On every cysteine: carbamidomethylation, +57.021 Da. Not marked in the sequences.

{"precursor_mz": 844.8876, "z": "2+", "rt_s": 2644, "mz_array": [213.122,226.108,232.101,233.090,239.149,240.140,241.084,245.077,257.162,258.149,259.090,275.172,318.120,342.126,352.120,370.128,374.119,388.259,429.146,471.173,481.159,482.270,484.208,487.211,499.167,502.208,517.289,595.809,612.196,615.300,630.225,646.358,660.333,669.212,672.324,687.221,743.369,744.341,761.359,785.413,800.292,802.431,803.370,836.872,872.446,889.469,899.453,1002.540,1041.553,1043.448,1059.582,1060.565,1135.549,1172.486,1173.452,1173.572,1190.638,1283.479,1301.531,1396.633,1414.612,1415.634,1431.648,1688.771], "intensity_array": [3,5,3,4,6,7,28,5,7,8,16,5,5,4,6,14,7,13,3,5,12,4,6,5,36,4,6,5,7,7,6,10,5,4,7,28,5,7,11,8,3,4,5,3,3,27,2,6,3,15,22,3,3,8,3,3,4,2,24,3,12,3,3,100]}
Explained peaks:
b2 241.084
int. DE 245.077
y2-H2O 257.162
y2-NH3 258.149
y2 275.172
a3 342.126
b3-H2O 352.120
b3 370.128
int. DEE 374.119
y3 388.259
a4 471.173
b4-H2O 481.159
b4 499.167
y4 517.289
y10^2+ 595.809
b5-H2O 612.196
y11^2+ 660.333
b6-H2O 669.212
b6 687.221
y6-H2O 743.369
y6-NH3 744.341
y6 761.359
y7-NH3 872.446
y7 889.469
y8 1002.540
y9-H2O 1041.553
b9 1043.448
y9 1059.582
b10 1172.486
y10-NH3 1173.572
y10 1190.638
b11 1301.531
b12 1414.612
y12-NH3 1431.648
p 1688.771
Assignment: [-17.0265]-QEEEMGLKDEELQK (99%)
Mods: cyclisation to pyroglutamate on the N-terminus | Share of listed intensity explained: 76% | Cleavages seen: 11 of 13 | Observed mass: 1687.761 Da

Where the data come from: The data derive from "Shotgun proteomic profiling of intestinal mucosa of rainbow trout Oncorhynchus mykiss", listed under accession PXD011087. Organism(s): Oncorhynchus mykiss. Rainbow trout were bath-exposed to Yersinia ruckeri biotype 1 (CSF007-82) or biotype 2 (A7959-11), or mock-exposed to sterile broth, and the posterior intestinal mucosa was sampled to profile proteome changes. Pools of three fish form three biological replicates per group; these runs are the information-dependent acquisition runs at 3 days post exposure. The proteins were cleaved with trypsin. The mass spectrometer used for acquisition was TripleTOF 5600.